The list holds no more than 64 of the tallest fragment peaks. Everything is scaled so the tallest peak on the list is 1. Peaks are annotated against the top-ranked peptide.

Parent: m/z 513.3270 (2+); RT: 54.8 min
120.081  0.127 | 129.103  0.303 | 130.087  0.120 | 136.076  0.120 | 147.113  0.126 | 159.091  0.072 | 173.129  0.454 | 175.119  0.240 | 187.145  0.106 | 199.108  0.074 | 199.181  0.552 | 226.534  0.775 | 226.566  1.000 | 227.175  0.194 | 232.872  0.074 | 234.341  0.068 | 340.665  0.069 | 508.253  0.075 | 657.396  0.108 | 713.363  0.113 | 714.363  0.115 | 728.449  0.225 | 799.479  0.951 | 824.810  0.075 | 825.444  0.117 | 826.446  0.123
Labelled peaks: y1 +R (175.119), y6 (657.396), y7 +A (728.449), y8 +A (799.479), b2 +LI (227.175), a2 (199.181)
Match: LIAANLALAR
Estimated probability: 0.90
Modified residues: none; Monoisotopic mass: 1024.6393 Da; Error: +0.1 ppm; Intensity explained: 36%; Cleavages seen: 4 of 9; Measured neutral mass: 1024.639 Da

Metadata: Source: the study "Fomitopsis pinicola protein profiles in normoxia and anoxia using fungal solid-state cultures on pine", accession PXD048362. organism=Fomitopsis pinicola. Cleavage enzyme: trypsin. Instrument = Orbitrap Exploris 480.